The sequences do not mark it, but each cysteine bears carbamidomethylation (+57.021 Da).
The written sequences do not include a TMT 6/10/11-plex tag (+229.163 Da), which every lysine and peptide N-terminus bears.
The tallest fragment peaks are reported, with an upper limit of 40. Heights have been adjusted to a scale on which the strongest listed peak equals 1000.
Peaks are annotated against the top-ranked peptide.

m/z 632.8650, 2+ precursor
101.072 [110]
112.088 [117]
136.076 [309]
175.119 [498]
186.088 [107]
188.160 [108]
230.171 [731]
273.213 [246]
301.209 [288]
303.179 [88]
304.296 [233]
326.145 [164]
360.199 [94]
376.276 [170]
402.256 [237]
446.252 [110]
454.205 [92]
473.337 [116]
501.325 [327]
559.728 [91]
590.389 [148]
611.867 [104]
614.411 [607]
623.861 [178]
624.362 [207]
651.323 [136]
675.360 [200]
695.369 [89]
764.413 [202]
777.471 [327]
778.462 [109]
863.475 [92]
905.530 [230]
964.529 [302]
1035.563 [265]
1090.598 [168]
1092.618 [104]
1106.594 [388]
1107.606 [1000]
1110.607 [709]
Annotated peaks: 101.072 immonium Q, 112.088 immonium R-17, 136.076 immonium Y, 175.119 y1, 186.088 internal QG, 230.171 tag ion, 273.213 a1, 301.209 b1, 303.179 y2, 360.199 y3, 402.256 b2, 473.337 a3, 501.325 b3, 614.411 b4, 623.861 prec-18(2+), 624.362 prec-17(2+), 651.323 y5, 764.413 y6, 777.471 b5, 863.475 y7, 905.530 b6, 964.529 y8, 1090.598 b8
Suggested sequence: ATVLYQGQR (99%)
Chemical formula: C53[13C]4H94N15[15N]O16
Theoretical neutral mass: 1263.7138 Da
Precursor mass error: +1.3 ppm
Explained intensity: 58%
Backbone bonds with an ion: 8 of 8
Protein: Beta-2-glycoprotein 1 (Apoh, P26644)
Position in protein: 223-231
Residues the ladder does not order: none

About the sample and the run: The sample originates from Rattus norvegicus. Protease: trypsin. The spectra come from Q Exactive HF, and fragmentation was by HCD.